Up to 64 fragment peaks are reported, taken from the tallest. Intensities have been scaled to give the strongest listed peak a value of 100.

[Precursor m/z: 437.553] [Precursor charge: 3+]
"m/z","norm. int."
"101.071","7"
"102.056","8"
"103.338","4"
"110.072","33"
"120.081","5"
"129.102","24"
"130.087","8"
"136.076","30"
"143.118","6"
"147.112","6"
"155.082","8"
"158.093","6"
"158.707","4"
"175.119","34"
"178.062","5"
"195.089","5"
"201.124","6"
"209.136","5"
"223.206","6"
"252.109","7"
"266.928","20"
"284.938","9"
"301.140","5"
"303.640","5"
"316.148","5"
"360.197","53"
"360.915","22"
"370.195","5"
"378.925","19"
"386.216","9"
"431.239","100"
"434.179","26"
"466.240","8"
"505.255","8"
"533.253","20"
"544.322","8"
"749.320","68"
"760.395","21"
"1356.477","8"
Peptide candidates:
#1 EAGGHVTDIAGQR, probability 90%
Modified residues: none | Formula: C53H87N19O20 | Theoretical neutral mass: 1309.6375 Da | Intensity explained: 64% | Bond coverage: 5 of 12 | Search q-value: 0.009 | Neutral mass: 1309.637 Da
Annotation: 175.119 -> y1, 360.197 -> y3, 431.239 -> y4, 544.322 -> y5, 760.395 -> y7, 158.093 -> y1-NH3, 434.179 -> b5-H2O, 533.253 -> b6-H2O, 749.320 -> b8-H2O, 102.056 -> a1, 195.089 -> int(GH), 201.124 -> int(VT), 252.109 -> int(GGH), 316.148 -> int(VTD), 101.071 -> imm(Q), 110.072 -> imm(H)

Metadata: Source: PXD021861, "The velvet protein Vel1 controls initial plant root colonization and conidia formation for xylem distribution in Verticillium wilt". Sample source (organism): Verticillium dahliae JR2. Sample conditions: strain: JR2; material: mycelium; medium: potato dextrose medium; time: 72 h growth; extract: GFP-Trap affinity pull-down. Enzymatic digestion was performed using trypsin. Source instrument: Q Exactive HF. Fragments with a clear isotope pattern were recalculated as singly charged ions.